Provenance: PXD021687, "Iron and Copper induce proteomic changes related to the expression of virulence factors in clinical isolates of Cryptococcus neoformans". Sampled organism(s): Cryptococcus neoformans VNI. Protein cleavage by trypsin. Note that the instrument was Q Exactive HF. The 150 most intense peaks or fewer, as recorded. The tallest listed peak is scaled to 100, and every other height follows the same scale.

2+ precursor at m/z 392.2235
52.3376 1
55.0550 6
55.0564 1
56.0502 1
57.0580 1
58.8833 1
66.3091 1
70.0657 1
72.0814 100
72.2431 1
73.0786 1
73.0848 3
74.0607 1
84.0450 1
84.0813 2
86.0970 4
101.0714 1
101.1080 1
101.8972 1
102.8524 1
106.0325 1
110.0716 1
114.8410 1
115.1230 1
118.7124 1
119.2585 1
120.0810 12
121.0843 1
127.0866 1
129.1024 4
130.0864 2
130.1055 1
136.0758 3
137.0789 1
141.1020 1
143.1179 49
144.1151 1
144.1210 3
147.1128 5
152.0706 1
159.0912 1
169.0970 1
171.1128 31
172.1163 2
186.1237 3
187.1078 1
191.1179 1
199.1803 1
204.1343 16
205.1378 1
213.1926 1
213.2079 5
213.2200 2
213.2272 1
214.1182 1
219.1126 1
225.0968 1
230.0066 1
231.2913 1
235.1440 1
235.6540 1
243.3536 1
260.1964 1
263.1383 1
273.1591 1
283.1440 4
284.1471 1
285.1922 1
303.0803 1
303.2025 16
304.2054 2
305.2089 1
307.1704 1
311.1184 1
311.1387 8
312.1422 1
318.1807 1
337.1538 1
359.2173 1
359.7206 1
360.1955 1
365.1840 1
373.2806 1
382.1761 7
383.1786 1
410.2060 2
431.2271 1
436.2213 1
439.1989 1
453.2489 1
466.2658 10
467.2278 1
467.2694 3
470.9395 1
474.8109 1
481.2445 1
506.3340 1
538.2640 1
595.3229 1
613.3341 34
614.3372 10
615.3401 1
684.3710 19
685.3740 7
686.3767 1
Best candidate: VAFYVGK 99%
Mods: none; Elemental formula: C39H58N8O9; Share of listed intensity explained: 91%; Cleavages seen: 6 of 6; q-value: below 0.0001; From protein: DUF427 domain-containing protein (CNAG_00711, J9VHI2); Residues: 92-98; Species: Cryptococcus neoformans; Neutral mass: 782.432 Da; Order not shown by the fragments: none
Fragment ions:
imm. V	72.0814
imm. V iso1	73.0848
imm. K-NH3	84.0813
imm. K	101.1080
imm. F	120.0810
imm. F iso1	121.0843
y1-H2O	129.1024
y1-NH3	130.0864
y1-H2O iso1	130.1055
imm. Y	136.0758
imm. Y iso1	137.0789
a2	143.1179
a2 iso1	144.1210
y1	147.1128
b2	171.1128
b2 iso1	172.1163
y2-H2O	186.1237
y2-NH3	187.1078
int(AF-CO)	191.1179
y2	204.1343
y2 iso1	205.1378
int(AF)	219.1126
int(YV-CO)	235.1440
int(YV)	263.1383
int(FY-CO)	283.1440
int(FY-CO) iso1	284.1471
y3-H2O	285.1922
y3	303.2025
y3 iso1	304.2054
y3 iso2	305.2089
y5^2	307.1704
int(FY)	311.1387
int(FY) iso1	312.1422
b3	318.1807
int(AFY)	382.1761
int(AFY) iso1	383.1786
int(FYV)	410.2060
a4	453.2489
y4	466.2658
int(FYVG)	467.2278
y4 iso1	467.2694
b4	481.2445
y5	613.3341
y5 iso1	614.3372
y5 iso2	615.3401
y6	684.3710
y6 iso1	685.3740
y6 iso2	686.3767